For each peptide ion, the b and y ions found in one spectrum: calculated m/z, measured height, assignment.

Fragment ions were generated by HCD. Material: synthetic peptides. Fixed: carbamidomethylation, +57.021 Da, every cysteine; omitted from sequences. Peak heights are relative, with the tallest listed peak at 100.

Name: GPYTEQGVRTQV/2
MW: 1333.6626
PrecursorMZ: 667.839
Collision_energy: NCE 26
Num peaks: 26
118.086 1 y1
155.081 58 b2
246.145 7 y2
318.145 47 b3
347.193 17 y3
419.193 32 b4
494.746 4 b9^2+
503.294 86 y4
509.270 3 y9^2+
545.270 7 b10^2+
548.235 23 b5
590.801 8 y10^2+
602.362 20 y5
609.299 43 b11^2+
639.328 23 y11^2+
659.383 100 y6
676.294 20 b6
733.315 5 b7
787.442 95 y7
832.384 19 b8
916.485 71 y8
988.485 24 b9
1017.532 93 y9
1089.532 11 b10
1180.596 30 y10
1217.591 2 b11